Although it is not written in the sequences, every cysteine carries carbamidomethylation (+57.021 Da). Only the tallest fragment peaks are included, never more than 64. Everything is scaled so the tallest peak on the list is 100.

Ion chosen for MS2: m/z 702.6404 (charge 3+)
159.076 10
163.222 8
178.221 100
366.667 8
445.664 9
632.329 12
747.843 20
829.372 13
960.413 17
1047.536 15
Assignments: {"y11++": 747.843, "y12++": 829.372, "y14++": 960.413, "a2": 159.076}
Assignment: GEDFYCVTCHETK(+114.04)FAK
Est. probability: 40%
Could also be: GEDFYCVTCHETKFAK(+114.04) (20%)
Neutral mass: 2104.899 Da

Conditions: Taxonomy: Homo sapiens. Recorded for this sample: strain: HEK293T; material: cells; genotype: mysterin RZ finger mutant (H4509A) overexpression; extract: K-ε-GG ubiquitin remnant peptide enrichment. Proteolysis was carried out with trypsin. MS/MS on Orbitrap Fusion Lumos, fragmentation by HCD.